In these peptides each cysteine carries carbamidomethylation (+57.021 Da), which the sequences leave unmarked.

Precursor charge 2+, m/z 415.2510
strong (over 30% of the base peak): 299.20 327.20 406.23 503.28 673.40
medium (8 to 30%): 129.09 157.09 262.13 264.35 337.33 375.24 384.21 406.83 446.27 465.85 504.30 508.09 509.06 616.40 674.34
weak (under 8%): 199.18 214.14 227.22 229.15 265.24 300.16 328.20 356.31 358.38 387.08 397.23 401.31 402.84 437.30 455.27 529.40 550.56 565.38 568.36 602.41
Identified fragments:
y2 262.13
y3 375.24
y4 446.27
y5 503.28
y6 616.40
y7 673.40
y7^2 337.33
b2 157.09
b3 214.14
b4 327.20
b5 384.21
b6 455.27
b7 568.36
b6-18 437.30
a2 129.09
a5 356.31
parent-18^2 406.23
y5 isotope 504.30
y7 isotope 674.34
Suggested sequence: GVGLGALSR [0.99]
Mods: none | Theoretical neutral mass: 828.4818 Da | Error: +6.9 ppm | Explained intensity: 67% | Bonds covered: 6 of 8 | Observed mass: 828.487 Da

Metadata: Conditions of this sample: run type: standard; material: synthetic tryptic peptide pool. Instrument: Orbitrap Fusion ETD; fragmentation: CID. Low-resolution MS/MS; allow 0.5 m/z on fragment masses. These are synthetic peptides, not a digest.